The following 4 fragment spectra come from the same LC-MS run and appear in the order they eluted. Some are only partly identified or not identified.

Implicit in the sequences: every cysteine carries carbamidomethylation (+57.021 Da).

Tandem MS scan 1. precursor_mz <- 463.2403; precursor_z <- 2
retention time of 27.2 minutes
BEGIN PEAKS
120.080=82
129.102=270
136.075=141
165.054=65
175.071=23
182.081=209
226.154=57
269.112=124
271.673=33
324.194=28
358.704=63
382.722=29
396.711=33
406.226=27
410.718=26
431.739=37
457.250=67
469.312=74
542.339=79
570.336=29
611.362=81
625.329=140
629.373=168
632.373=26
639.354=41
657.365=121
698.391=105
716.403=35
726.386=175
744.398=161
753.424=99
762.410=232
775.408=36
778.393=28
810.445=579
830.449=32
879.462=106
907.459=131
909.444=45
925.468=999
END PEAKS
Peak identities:
182.08 → y1 +Y
269.11 → y2 +S
625.33 → y5 +RIS
753.42 → y6 +K
810.45 → y7 +G
457.25 → b4
570.34 → b5 +I
657.37 → b6 +S
744.40 → b7 +S
639.35 → b6-H2O
726.39 → b7-H2O
542.34 → a5
629.37 → a6
716.40 → a7
925.47 → p
136.08 → Y immonium
Ranked matches:
* DGKRISSY: 98%

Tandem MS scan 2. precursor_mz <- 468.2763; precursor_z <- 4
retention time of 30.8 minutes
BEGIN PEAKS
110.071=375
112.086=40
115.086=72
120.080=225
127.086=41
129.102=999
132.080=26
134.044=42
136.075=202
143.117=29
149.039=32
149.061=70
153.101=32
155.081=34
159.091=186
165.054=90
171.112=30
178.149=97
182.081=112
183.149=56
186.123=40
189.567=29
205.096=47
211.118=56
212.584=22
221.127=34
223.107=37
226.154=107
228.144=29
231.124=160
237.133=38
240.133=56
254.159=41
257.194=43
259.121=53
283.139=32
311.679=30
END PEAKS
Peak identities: nothing assigned
Ranked matches: no reliable match

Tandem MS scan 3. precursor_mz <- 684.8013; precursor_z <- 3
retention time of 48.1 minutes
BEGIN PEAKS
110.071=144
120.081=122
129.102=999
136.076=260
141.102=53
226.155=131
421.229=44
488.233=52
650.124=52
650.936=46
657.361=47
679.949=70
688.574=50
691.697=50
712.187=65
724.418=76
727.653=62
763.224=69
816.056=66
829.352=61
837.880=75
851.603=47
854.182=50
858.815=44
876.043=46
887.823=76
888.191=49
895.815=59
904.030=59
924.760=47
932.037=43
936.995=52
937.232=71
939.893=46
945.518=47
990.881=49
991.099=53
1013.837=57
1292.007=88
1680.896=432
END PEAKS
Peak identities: nothing assigned
Ranked matches: unidentified

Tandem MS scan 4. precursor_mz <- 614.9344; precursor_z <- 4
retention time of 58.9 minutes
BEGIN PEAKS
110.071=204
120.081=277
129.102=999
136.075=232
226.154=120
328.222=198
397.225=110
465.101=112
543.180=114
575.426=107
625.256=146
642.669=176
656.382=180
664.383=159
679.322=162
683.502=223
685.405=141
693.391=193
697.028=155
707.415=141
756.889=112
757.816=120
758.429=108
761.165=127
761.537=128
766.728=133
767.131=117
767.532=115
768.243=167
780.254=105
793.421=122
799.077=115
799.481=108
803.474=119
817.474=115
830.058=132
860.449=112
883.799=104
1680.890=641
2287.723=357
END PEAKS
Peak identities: nothing assigned
Ranked matches: no confident match

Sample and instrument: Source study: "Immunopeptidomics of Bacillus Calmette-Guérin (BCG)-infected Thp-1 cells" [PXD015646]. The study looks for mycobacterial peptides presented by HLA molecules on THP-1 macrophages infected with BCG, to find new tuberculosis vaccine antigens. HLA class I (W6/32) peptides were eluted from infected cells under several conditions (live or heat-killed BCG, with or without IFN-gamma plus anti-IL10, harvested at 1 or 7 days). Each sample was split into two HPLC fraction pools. Sample details: organism: Homo sapiens infected with Mycobacterium bovis BCG; strain: THP-1; material: macrophage-like cells (PMA-differentiated); treatment: infection with BCG-GFP; extract: HLA class I-bound peptides (W6/32 immunoprecipitation); fraction: pooled even HPLC fractions. The workflow contained no protease digestion step. The mass spectrometer used for acquisition was Orbitrap Fusion Lumos.